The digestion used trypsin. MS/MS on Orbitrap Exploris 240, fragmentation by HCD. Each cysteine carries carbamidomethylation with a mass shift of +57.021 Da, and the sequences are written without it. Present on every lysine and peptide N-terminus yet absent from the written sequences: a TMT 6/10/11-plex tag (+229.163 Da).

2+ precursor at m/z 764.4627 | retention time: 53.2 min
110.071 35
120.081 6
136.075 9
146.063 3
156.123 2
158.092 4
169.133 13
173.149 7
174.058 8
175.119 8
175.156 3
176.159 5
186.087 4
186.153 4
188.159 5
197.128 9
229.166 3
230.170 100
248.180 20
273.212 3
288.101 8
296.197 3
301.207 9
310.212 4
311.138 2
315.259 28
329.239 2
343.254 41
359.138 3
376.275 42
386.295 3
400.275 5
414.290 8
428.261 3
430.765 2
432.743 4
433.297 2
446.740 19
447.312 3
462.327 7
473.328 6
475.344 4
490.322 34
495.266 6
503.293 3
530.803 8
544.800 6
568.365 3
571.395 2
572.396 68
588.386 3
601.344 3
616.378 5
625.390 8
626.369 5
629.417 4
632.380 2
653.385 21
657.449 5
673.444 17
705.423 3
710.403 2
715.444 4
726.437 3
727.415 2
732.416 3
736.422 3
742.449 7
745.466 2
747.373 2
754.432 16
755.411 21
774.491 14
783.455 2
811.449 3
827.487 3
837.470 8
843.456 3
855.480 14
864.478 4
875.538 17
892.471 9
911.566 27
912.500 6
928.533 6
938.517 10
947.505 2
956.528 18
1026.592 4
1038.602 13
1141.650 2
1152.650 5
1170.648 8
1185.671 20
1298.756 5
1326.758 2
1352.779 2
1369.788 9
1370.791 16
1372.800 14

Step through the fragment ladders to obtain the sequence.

Precursor m/z = 764.4627, charge = 2+, neutral mass = 1526.911 Da.

y ions in order from the C-terminus, measured from water plus a proton (19.018):
y1 376.275: +357.257 = K(+229.16)
y2 475.344: +99.069 = V
y3 572.396: +97.052 = P
y4 673.444: +101.048 = T
y5 774.491: +101.047 = T
y6 875.538: +101.047 = T
y7 1038.602: +163.064 = Y
y8 1185.671: +147.069 = F
From the end of the y ladder to the whole peptide (MH+): 342.25 = L/I with the terminal +229.16

From a start of one proton (1.007), the b ions read from the N-terminal end:
b1 343.254: +342.247 = L/I with the terminal +229.16
b2 490.322: +147.068 = F
b3 653.385: +163.063 = Y
b4 754.432: +101.047 = T
b5 855.480: +101.048 = T
b6 956.528: +101.048 = T
b8 1152.650: +196.122 = a mass that would fit P + V
MH+ minus water minus the last b ion: 357.26 = K(+229.16)

The peptide in the match is IFYTTTPVK, at 1526.911 Da by calculation. The masses do not tell L from I, so that choice is not read from the ladders.

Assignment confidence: 99%
Annotation:
376.28: y1
475.34: y2
572.40: y3
673.44: y4
774.49: y5
875.54: y6
1038.60: y7
1185.67: y8
343.25: b1
490.32: b2
653.39: b3
754.43: b4
855.48: b5
956.53: b6
1152.65: b8
736.42: b4-H2O
837.47: b5-H2O
938.52: b6-H2O
315.26: a1
462.33: a2
625.39: a3
726.44: a4
827.49: a5
928.53: a6
169.13: internal PV-CO
197.13: internal PV
311.14: internal FY
120.08: imm. F
136.08: imm. Y
230.17: whole tag